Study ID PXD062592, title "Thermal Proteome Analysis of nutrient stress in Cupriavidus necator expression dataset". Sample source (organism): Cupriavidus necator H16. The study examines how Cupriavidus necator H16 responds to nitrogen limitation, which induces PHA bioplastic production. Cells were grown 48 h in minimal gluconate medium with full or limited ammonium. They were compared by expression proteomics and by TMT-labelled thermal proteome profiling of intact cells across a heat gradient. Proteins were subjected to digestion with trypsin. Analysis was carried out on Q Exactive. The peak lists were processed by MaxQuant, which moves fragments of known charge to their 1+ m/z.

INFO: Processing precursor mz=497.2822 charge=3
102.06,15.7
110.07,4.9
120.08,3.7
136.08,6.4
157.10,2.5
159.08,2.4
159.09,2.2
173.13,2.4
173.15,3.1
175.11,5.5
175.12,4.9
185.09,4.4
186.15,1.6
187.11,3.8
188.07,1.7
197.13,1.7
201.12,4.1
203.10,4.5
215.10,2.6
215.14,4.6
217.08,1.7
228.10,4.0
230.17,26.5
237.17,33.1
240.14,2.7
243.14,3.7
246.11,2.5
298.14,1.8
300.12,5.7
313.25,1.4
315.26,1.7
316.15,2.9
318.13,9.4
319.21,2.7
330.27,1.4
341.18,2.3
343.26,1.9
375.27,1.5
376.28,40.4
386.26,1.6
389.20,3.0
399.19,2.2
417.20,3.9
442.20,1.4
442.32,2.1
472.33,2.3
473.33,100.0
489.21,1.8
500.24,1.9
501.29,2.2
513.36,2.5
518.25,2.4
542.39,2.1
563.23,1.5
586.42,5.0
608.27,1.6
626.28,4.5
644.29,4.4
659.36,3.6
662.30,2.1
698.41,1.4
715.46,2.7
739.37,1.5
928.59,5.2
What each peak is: y1 at 376.28, y2 at 473.33, y2++ at 237.17, y3 at 586.42, y4 at 715.46, b2 at 203.10, b3 at 318.13, b4 at 417.20, b5 at 518.25, b7 at 662.30, b2-H2O at 185.09, b3-H2O at 300.12, b4-H2O at 399.19, b5-H2O at 500.24, b7-H2O at 644.29, a2 at 175.11, a4 at 389.20, internal TG at 159.08, internal VT-CO at 173.13, internal DV-CO at 187.11, internal VT at 201.12, internal DV at 215.10, internal IE-CO at 215.14, internal TD at 217.08, internal TGS-H2O at 228.10, internal IE at 243.14, internal TGS at 246.11, internal TDV-H2O at 298.14, internal TDV at 316.15, immonium E at 102.06, tag ion at 230.17
Ranked matches: {"TTDVTGSIELPK(+229.16)": 0.99}
Modified residues: a TMT 6/10/11-plex tag on K12
Error: +0.6 ppm
Share of listed intensity explained: 79%
Backbone bonds with an ion: 9 of 11
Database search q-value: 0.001
Taxon: Cupriavidus necator
Precursor neutral mass: 1488.825 Da